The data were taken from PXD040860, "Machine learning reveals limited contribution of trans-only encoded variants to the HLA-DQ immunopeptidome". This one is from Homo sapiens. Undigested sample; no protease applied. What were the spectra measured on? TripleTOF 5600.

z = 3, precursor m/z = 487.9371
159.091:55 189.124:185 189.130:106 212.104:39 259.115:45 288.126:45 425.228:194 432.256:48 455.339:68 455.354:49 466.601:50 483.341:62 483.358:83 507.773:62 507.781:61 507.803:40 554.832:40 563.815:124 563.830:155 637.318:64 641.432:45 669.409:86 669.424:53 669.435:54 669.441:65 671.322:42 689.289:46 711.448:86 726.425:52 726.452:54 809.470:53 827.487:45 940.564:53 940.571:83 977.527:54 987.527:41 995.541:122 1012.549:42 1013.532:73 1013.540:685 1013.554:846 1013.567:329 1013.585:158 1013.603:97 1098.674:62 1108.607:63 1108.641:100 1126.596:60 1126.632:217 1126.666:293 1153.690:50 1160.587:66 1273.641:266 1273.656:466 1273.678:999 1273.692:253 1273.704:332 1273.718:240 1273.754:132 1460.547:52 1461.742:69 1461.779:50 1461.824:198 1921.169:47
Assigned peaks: 189.124 y2; 483.341 b4; 669.424 b5; 726.452 b6; 827.487 b7; 1013.554 b9; 1126.632 b10; 563.815 b10++; 1273.678 b11; 809.470 b7-H2O; 995.541 b9-H2O; 1108.641 b10-H2O; 554.832 b10-H2O++; 455.339 a4; 641.432 a5; 466.601 precursor-CH4SO+++; 1461.779 precursor; 159.091 immonium W
Top candidate: RKVVWGTADIM[Oxidation]IG (firm)
PTMs: oxidation on M11 | Precursor mass error: +5.8 ppm | Intensity explained: 36% | Backbone bonds with an ion: 7 of 12 | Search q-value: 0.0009 | From protein: Matrilysin (MMP7, P09237) | Organism: Homo sapiens